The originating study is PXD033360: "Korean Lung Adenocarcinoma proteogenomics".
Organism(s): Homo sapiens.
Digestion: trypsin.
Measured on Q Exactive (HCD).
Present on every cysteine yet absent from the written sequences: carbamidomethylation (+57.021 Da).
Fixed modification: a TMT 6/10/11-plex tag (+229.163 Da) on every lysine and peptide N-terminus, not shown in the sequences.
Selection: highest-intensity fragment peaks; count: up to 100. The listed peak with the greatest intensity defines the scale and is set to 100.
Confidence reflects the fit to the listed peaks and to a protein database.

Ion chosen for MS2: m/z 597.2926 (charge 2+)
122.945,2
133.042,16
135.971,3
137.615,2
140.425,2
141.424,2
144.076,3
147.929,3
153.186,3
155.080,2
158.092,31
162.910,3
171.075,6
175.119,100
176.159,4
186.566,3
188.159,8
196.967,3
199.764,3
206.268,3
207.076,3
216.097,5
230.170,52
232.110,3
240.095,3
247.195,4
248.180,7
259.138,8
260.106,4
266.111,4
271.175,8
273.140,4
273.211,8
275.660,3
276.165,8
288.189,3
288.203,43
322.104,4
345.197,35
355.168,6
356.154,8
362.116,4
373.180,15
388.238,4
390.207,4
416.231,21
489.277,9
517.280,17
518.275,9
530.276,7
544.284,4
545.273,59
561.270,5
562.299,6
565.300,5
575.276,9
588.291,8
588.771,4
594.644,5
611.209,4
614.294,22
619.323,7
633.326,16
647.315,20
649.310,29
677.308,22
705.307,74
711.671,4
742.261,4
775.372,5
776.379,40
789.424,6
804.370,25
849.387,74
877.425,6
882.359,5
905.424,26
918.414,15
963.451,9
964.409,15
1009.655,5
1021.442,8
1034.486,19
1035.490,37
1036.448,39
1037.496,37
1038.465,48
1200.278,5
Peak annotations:
m/z 175.119: y1
m/z 849.387: y7
m/z 705.307: b4
m/z 545.273: b3
m/z 230.170: tag ion
m/z 776.379: a5
m/z 345.197: b1
m/z 158.092: y1-NH3
m/z 649.310: y5
m/z 804.370: b5
m/z 677.308: a4
m/z 416.231: b2
m/z 517.280: a3
m/z 133.042: imm C(cam)
m/z 373.180: y3-NH3
m/z 918.414: b6
m/z 489.277: y4
m/z 276.165: y2
m/z 588.291: parent-H2O²⁺
m/z 259.138: y2-NH3
m/z 216.097: int. NT
m/z 390.207: y3
m/z 588.771: parent-NH3²⁺
m/z 388.238: a2
m/z 260.106: int. CV
m/z 232.110: int. CV-CO
Sequence: DAECVNTR
Assignment confidence: very high, 99%
Runners-up: n/a
Molecular formula: C44[13C]4H81N14[15N]O18S | Intensity explained: 55% | Cleavages seen: 7 of 7 | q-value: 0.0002